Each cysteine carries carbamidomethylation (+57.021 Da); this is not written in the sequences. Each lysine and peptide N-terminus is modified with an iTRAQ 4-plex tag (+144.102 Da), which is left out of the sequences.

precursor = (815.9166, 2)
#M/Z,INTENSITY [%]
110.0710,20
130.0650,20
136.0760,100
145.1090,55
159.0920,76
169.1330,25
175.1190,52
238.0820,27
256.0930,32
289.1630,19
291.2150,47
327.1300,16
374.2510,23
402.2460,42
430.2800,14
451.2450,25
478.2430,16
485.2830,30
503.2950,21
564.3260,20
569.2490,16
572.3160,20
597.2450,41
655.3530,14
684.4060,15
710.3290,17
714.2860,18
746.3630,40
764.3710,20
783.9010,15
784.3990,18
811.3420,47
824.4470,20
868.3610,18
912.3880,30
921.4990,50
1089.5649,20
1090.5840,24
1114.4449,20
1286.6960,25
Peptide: YCELPPYLCK - 99%
Calculated mass: 1629.8139 Da | Explained intensity: 33% | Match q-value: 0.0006 | Order not shown by the fragments: Y1-E3, P6-Y7
Annotated peaks: Y immonium 136.0760; cleaved tag 145.1090; y1 291.2150; y2 451.2450; y3 564.3260; a3 569.2490; b3 597.2450; b4 710.3290; y5 824.4470; y6 921.4990

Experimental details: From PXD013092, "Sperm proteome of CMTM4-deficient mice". organism=Mus musculus. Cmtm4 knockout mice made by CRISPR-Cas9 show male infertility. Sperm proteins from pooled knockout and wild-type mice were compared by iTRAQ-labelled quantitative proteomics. Recorded for this sample: material: sperm; itraq mix: Cmtm4 knockout and wild type. Digested with trypsin. What were the spectra measured on? Q Exactive.